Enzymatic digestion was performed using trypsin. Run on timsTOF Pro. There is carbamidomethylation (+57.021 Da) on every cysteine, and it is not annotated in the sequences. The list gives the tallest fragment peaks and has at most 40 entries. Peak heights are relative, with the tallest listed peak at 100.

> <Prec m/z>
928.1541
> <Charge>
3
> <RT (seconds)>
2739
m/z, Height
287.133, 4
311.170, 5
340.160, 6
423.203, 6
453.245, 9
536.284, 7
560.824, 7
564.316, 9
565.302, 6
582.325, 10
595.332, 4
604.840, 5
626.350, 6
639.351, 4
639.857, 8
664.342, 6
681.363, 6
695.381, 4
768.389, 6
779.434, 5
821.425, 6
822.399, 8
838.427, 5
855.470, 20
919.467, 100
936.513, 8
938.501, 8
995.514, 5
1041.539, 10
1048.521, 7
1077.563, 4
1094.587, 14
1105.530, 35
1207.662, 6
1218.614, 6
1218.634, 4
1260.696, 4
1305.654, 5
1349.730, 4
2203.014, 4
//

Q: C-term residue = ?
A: Arginine, symbol R.

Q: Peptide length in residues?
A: It contains 28 residues.

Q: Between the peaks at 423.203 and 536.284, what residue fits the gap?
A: The step is 113.081; leucine or isoleucine (L/I) has residue mass 113.084 and matches it.

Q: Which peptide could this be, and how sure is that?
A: GTPVNIGEAVGVIAAQSIGEPGTQLTM(ox)R, 99%

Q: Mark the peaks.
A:
- internal AQS, 287.133
- internal PVN, 311.170
- y3, 423.203
- y4, 536.284
- b6-H2O, 564.316
- b6-NH3, 565.302
- b6, 582.325
- b7, 639.351
- y5, 664.342
- b8, 768.389
- b9-H2O, 821.425
- y7, 822.399
- y8-CH4SO, 855.470
- y8, 919.467
- b10, 938.501
- b11, 995.514
- y10-CH4SO, 1041.539
- y9, 1048.521
- b12-NH3, 1077.563
- b12, 1094.587
- y10, 1105.530
- b13, 1207.662
- y11, 1218.614
- b14-H2O, 1260.696
- y12, 1305.654
- b15, 1349.730

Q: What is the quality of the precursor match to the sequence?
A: Expected m/z 928.1516; deviation +2.6 ppm.

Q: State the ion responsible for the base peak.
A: The annotation at m/z 919.467 is y8, which stands for the last 8 residues (PGTQLTMR), charge 1+.